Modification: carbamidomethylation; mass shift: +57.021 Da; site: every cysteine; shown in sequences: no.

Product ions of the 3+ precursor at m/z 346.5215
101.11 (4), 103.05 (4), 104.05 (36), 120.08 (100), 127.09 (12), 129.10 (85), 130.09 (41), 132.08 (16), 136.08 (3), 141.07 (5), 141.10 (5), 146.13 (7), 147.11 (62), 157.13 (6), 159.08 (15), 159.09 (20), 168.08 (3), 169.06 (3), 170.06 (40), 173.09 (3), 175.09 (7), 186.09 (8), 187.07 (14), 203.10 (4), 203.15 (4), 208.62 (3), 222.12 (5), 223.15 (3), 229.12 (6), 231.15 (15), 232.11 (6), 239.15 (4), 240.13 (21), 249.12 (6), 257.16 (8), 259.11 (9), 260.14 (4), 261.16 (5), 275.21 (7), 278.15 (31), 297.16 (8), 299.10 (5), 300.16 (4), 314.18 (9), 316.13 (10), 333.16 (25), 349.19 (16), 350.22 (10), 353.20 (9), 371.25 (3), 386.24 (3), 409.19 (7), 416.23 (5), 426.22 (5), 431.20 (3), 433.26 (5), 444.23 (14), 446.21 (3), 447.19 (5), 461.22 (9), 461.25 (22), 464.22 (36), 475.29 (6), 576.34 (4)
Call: KQGFIDAMK (prob. 0.99)
Modified residues: none
Theoretical neutral mass: 1036.5376 Da
Mass error: +4.9 ppm
Measured neutral mass: 1036.543 Da
Order not fixed by the main ion series: K1-Q2
Peak labels:
- 101.11: a1
- 104.05: Imm-M
- 120.08: Imm-F
- 129.10: y1-H2O
- 130.09: y1-NH3
- 147.11: y1
- 159.08: internal-DA-CO
- 186.09: internal-QG
- 187.07: internal-DA
- 222.12: b4-H2O++
- 229.12: internal-ID
- 239.15: b2-H2O
- 240.13: b2-NH3
- 257.16: b2
- 260.14: y2-H2O
- 278.15: y2
- 297.16: b3-NH3
- 300.16: internal-IDA
- 314.18: b3
- 333.16: internal-QGF
- 349.19: y3
- 431.20: internal-IDAM
- 433.26: a4
- 444.23: b4-NH3
- 446.21: y4-H2O
- 447.19: y4-NH3
- 461.25: b4
- 464.22: y4

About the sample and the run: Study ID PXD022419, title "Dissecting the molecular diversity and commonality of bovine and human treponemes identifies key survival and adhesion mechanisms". Experimental condition: material: cell pellet. Proteolysis was carried out with trypsin. Recorded on Q Exactive.